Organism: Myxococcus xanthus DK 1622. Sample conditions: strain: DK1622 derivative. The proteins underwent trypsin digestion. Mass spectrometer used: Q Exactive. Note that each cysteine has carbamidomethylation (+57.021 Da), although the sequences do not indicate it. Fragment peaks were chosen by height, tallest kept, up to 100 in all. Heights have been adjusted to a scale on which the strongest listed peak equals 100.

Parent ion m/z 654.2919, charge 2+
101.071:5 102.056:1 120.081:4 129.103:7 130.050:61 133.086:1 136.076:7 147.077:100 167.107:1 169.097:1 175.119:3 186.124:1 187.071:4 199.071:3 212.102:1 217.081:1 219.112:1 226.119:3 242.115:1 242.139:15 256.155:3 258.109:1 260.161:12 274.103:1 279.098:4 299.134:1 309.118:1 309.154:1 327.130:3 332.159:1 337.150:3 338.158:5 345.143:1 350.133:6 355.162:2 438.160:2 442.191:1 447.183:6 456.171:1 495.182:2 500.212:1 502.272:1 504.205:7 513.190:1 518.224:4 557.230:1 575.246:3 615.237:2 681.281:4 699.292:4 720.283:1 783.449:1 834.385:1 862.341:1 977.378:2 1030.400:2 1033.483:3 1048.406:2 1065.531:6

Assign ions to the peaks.
147.08  y1+
260.16  y2+
834.39  y8+
187.07  b2+
258.11  b3+
345.14  b4+
699.29  b8+
862.34  b9+
977.38  b10+
1048.41  b11+
130.05  y1-NH3+
327.13  b4-H2O+
456.17  b5-H2O+
513.19  b6-H2O+
681.28  b8-H2O+
1030.40  b11-H2O+
102.06  a1+
169.10  internal-PA
199.07  internal-SE-H2O
217.08  internal-SE
226.12  internal-GPA
274.10  internal-SEG
279.10  internal-YD
332.16  internal-PAY
350.13  internal-AYD
355.16  internal-EGPA
447.18  internal-PAYD
518.22  internal-PAYDA
101.07  imm Q
136.08  imm Y

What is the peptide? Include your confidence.
EGASEGPAYDAIQ
Est. probability: 99%